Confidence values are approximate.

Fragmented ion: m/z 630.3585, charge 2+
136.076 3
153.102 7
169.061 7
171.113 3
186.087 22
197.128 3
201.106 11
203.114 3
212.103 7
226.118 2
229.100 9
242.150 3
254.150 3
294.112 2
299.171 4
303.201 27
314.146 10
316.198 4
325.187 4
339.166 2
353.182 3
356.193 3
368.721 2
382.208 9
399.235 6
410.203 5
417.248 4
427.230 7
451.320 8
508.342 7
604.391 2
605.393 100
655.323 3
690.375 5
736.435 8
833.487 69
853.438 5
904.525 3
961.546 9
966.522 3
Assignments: {"451.32": "y1 +K[TMTpro]", "508.34": "y2 +G", "605.39": "y3 +P", "736.44": "y4 +M", "833.49": "y5 +P", "417.25": "y5²⁺", "904.53": "y6 +A", "961.55": "y7 +G", "186.09": "b2 +GQ", "299.17": "b3 +I", "356.19": "b4 +G", "427.23": "b5 +A", "655.32": "b7 +PM", "169.06": "b2-NH3", "339.17": "b4-NH3", "410.20": "b5-NH3", "399.24": "a5", "171.11": "internal-IG", "201.11": "internal-PM-CO", "226.12": "internal-GAP", "229.10": "internal-PM", "242.15": "internal-QI"}
Candidate sequences:
1. GQIGAPMPGK[TMTpro] 99%
Modified residues: a TMTpro tag on K10
Molecular formula: C49[13C]7H95N13[15N]2O15S
Intensity explained: 74%
Neutral mass: 1258.702 Da

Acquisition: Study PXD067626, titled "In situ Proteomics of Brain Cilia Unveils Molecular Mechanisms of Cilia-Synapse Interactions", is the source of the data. In terms of species, the sample is from Mus musculus. Sample conditions: extract: streptavidin-enriched biotinylated proteins; fraction: fraction 3. Peptides were generated by digestion with trypsin. Dissociation method: HCD.